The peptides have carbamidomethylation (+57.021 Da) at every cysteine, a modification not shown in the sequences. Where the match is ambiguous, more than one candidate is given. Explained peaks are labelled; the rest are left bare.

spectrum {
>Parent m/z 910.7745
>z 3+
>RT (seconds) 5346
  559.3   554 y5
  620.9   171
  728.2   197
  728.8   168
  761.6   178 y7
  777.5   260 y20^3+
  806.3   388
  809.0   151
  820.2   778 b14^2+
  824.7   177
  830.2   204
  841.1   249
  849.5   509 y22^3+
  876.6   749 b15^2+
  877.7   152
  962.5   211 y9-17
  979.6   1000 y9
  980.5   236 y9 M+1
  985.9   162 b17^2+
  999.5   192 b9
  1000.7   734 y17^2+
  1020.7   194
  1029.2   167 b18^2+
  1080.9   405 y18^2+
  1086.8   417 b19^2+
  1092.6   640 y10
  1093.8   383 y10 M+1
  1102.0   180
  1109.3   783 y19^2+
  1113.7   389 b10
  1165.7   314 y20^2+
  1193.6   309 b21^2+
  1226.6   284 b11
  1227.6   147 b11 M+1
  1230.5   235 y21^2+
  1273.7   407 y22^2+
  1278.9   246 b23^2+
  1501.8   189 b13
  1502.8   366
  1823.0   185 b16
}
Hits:
- ALSEIGCHMNIFQHLAFSDVDVAR | 99%
Calculated monoisotopic mass: 2729.3054 Da
Precursor error: -1.4 ppm
Share of listed intensity explained: 81%
From protein: Plasma kallikrein (KLKB1, P03952)
Protein positions: 195-218
Precursor neutral mass: 2729.302 Da
Peptide ends: one end was not made by the enzyme
Order not fixed by the main ion series: A1-L2, H8-M9, F12-Q13, V20-D21, V22-A23

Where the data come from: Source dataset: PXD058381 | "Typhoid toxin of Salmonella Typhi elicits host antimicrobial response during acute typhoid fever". Source species: Homo sapiens. Protein digestion was performed with trypsin. The instrument in this experiment was LTQ Orbitrap Elite; ions were fragmented by CID. MS2 resolution: low (0.5 m/z tolerance).